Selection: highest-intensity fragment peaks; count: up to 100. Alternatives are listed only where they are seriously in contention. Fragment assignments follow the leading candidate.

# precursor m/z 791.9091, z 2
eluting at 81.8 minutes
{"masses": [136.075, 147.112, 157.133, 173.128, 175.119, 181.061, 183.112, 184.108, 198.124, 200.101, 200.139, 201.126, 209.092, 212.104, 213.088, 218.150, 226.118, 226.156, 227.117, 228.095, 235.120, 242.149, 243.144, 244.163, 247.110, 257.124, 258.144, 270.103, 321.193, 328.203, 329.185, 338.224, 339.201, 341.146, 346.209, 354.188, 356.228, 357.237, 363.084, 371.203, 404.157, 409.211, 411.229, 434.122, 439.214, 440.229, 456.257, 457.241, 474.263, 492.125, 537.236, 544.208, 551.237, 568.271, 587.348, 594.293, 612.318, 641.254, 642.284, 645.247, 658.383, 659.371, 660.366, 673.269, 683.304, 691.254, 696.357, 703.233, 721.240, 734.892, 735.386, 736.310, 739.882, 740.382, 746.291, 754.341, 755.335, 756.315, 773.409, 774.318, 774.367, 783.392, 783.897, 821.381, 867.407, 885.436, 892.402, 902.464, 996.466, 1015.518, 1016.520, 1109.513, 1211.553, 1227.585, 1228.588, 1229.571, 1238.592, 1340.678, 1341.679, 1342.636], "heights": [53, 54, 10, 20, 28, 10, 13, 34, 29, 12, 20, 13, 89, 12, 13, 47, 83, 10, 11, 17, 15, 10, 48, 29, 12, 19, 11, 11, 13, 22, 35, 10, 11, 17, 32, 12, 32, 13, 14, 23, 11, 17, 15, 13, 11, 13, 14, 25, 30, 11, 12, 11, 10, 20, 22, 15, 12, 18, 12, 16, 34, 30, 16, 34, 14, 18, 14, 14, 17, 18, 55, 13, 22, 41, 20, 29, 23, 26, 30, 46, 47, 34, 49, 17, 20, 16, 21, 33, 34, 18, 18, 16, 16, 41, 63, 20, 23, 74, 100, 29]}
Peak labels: y1 at 147.112, y2 at 218.150, y3 at 346.209, y4 at 474.263, y5 at 587.348, y6 at 658.383, y7 at 773.409, y8 at 902.464, y11 at 1227.585, y12 at 1340.678, y13++ at 734.892, b2 at 243.144, b3 at 356.228, b5 at 568.271, b9 at 996.466, y2-H2O at 200.139, y2-NH3 at 201.126, y3-NH3 at 329.185, y4-H2O at 456.257, y4-NH3 at 457.241, y8-NH3 at 885.436, b2-NH3 at 226.118, b3-H2O at 338.224, b3-NH3 at 339.201, b5-NH3 at 551.237, prec-NH3++ at 783.392, internal LN[Ammonia-loss]DL at 439.214, prec-NH3++ isotope at 783.897, y12 isotope at 1341.679
Proposed peptides:
  NKLN[Ammonia-loss]DLEDALQQAK: medium

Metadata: The sample comes from Homo sapiens. Recorded for this sample: strain: Caco2; material: cell lysate immunoprecipitate. The enzyme used for digestion was trypsin. Which instrument and fragmentation? Q Exactive HF and HCD.